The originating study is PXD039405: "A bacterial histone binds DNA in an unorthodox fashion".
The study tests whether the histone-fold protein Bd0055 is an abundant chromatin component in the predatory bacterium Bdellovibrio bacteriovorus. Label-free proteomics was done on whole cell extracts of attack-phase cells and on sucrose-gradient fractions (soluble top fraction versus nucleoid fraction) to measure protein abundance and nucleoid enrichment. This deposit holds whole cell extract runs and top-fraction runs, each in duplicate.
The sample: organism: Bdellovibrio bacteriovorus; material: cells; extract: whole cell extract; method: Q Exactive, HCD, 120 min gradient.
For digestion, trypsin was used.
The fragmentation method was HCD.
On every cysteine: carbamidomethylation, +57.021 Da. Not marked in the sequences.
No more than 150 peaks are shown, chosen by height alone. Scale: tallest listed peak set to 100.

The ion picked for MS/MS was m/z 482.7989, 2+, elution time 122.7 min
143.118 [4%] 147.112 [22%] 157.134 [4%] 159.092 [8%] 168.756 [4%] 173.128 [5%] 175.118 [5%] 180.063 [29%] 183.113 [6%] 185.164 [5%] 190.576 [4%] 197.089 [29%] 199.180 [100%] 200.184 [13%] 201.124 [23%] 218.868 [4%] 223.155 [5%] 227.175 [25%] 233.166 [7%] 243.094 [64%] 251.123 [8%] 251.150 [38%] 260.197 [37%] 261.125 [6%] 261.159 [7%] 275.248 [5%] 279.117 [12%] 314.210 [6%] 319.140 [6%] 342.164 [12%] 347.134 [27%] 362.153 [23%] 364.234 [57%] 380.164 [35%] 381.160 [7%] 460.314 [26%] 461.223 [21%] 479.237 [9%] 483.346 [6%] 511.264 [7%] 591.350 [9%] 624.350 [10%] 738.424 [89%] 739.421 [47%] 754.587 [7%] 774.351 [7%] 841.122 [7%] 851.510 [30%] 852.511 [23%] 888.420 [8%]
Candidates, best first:
1. ILFMTVLK - 0.99
Mods: none | Molecular formula: C47H81N9O10S | Precursor mass error: +0.6 ppm | Share of listed intensity explained: 46% | Backbone bonds with an ion: 6 of 7 | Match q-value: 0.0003 | Source protein: Capsular polysaccharide synthesis enzyme Cap8M (capM, Q6MMD7) | Species: Bdellovibrio bacteriovorus | Order not fixed by the main ion series: T5-V6
Peak labels: 147.112 y1, 199.180 a2, 200.184 a2 isotope, 227.175 b2, 260.197 y2, 314.210 TVL internal, 362.153 FMT-H2O internal, 380.164 FMT internal, 460.314 y4, 591.350 y5, 738.424 y6, 851.510 y7, 852.511 y7 isotope